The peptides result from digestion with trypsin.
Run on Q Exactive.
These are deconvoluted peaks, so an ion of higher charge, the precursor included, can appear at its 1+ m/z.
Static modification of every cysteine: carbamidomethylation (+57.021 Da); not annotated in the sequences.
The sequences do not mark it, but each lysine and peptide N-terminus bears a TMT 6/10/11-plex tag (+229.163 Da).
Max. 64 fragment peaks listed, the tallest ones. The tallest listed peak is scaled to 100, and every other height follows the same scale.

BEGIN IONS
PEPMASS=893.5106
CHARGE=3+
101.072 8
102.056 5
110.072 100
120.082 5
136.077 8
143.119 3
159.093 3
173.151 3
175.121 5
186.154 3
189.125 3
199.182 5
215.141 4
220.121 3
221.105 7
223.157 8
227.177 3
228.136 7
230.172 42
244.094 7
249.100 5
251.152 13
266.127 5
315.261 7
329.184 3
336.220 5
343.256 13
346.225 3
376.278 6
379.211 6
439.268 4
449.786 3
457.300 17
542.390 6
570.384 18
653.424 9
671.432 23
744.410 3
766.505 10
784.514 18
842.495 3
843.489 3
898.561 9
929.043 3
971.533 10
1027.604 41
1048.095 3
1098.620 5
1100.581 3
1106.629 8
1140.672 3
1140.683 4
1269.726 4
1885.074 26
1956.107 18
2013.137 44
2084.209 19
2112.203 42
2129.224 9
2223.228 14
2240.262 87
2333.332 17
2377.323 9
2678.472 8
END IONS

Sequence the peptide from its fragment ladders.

Neutral mass 2677.510 Da (precursor m/z 893.5106, 3+).

b ions, from the N-terminus, starting at a proton (1.007):
b1 343.256: +342.249 = L/I with the terminal +229.16
b2 457.300: +114.044 = N
b3 570.384: +113.084 = L/I
b4 671.432: +101.048 = T
b5 784.514: +113.082 = L/I
b6 898.561: +114.047 = N
b7 1027.604: +129.043 = E
b8 1140.683: +113.079 = L/I
b9 1269.726: +129.043 = E
b(n) 1885.074: +615.348 = a stretch of undetermined residues
b(n) 1956.107: +71.033 = A
b(n) 2013.137: +57.030 = G
b(n) 2112.203: +99.066 = V
b(n) 2240.262: +128.059 = Q
b(n) 2377.323: +137.061 = H
Interval from the last b ion to the full peptide (MH+ less H2O): 283.18 = a stretch of undetermined residues

What the steps support is LNLTLNELE[615.348 Da]AGVQH[283.18 Da]; they leave the rest open. Mass does not tell L from I, so L stands for either.

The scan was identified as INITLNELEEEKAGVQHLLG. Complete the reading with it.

- EEK[+229.1629]: calculated 615.343, observed 615.348
- LLG: calculated 283.190, observed 283.18
Whole peptide: calculated 2677.506 Da, measured 2677.510.

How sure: 99%
Annotation: 101.072: Q immonium, 102.056: E immonium, 110.072: H immonium, 189.125: y2, 199.182: int LL-CO, 215.141: int IT, 223.157: int HL-CO, 227.177: int LL, 228.136: int NI, 230.172: whole tag, 244.094: int NE, 251.152: int HL, 266.127: int QH, 315.261: a1, 329.184: int NIT, 343.256: b1, 379.211: int QHL, 439.268: y4, 457.300: b2, 542.390: a3, 570.384: b3, 653.424: b4-H2O, 671.432: b4, 766.505: b5-H2O, 784.514: b5, 898.561: b6, 1027.604: b7, 1048.095: b15-NH3++, 1140.683: b8, 1269.726: b9, 1885.074: b12, 1956.107: b13, 2013.137: b14, 2084.209: a15, 2112.203: b15, 2223.228: b16-NH3, 2240.262: b16, 2377.323: b17